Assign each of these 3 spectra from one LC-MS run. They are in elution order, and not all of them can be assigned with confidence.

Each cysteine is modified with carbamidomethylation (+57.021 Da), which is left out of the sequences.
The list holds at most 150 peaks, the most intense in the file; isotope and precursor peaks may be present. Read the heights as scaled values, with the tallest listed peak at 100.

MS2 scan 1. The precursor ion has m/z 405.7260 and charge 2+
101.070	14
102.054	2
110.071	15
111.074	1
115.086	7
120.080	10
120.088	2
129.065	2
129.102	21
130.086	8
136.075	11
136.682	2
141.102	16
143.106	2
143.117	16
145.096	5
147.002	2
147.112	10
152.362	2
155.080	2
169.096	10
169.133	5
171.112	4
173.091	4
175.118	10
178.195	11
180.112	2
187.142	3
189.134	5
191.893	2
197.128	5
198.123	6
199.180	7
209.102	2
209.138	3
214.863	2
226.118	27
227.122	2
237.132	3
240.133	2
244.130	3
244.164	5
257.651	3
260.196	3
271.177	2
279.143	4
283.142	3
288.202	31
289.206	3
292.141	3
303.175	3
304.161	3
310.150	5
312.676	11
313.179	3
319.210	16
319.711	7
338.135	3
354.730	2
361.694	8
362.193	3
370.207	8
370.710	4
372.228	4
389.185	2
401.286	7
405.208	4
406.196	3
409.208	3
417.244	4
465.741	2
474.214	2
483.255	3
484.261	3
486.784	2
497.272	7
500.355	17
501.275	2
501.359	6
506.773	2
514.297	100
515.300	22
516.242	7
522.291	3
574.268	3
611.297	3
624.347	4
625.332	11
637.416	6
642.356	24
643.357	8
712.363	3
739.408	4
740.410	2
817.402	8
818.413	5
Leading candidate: APQPEVR[Methyl], 85%
Share of listed intensity explained: 51%
Fragment annotation:
- 101.070: imm Q
- 102.054: imm E
- 141.102: a2
- 169.096: b2
- 189.134: y1
- 198.123: int(PQ-CO)
- 226.118: int(PQ)
- 227.122: int(PQ) 13C
- 257.651: y4++
- 271.177: y2-NH3
- 279.143: b3-H2O
- 288.202: y2
- 289.206: y2 13C
- 312.676: y5-H2O++
- 313.179: y5-H2O++ 13C
- 361.694: y6-NH3++
- 362.193: y6-NH3++ 13C
- 370.207: y6++
- 370.710: y6++ 13C
- 417.244: y3
- 497.272: y4-NH3
- 514.297: y4
- 515.300: y4 13C
- 624.347: y5-H2O
- 625.332: y5-NH3
- 642.356: y5
- 643.357: y5 13C
- 739.408: y6
- 740.410: y6 13C

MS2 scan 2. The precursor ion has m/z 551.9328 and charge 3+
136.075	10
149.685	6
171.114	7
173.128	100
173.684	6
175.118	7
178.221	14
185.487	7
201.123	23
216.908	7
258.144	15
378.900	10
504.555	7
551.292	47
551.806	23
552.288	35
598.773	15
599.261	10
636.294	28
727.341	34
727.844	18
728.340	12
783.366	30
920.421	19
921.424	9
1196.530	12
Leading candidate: SLSAVFEHFAMMQR, 90%
Share of listed intensity explained: 65%
Fragment annotation:
- 171.114: int(AV)
- 173.128: a2
- 175.118: y1
- 201.123: b2
- 258.144: int(SAV)
- 598.773: y9++
- 636.294: y5
- 727.341: y12++
- 727.844: y12++ 13C
- 728.340: y12++ 13C2
- 783.366: y6
- 920.421: y7
- 921.424: y7 13C
- 1196.530: y9

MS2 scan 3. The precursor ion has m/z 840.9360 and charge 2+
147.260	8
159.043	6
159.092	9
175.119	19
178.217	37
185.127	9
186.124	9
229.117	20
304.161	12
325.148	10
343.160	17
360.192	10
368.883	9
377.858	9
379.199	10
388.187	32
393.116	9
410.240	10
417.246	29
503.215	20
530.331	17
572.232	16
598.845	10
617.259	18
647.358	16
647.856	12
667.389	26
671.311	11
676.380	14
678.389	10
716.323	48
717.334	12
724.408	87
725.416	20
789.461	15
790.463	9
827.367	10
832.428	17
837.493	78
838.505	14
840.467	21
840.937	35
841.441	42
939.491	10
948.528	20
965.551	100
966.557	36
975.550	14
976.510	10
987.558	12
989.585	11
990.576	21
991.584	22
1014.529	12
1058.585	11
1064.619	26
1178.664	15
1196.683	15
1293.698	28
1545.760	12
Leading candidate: [Glu->pyro-Glu]-EYLDNVQLGHILER, 75%
Fragment annotation:
- 175.119: y1
- 229.117: int(LD)
- 304.161: y2
- 343.160: int(LDN)
- 360.192: a3
- 388.187: b3
- 410.240: y7-H2O++
- 417.246: y3
- 503.215: b4
- 530.331: y4
- 617.259: b5
- 647.358: y11++
- 647.856: y11++ 13C
- 667.389: y5
- 716.323: b6
- 724.408: y6
- 725.416: y6 13C
- 827.367: b7-NH3
- 832.428: prec-NH3++
- 837.493: y7
- 840.937: prec++
- 841.441: prec++ 13C
- 948.528: y8-NH3
- 965.551: y8
- 966.557: y8 13C
- 1064.619: y9
- 1178.664: y10
- 1293.698: y11

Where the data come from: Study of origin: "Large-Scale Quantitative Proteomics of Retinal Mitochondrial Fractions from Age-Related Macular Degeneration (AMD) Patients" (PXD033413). The sample analysed here came from Homo sapiens. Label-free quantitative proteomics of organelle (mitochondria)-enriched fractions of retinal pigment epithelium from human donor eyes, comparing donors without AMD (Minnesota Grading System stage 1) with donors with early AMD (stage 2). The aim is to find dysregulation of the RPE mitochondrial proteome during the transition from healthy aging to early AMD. Enzymatic digestion was performed using trypsin. The spectra were recorded on Orbitrap Fusion Lumos.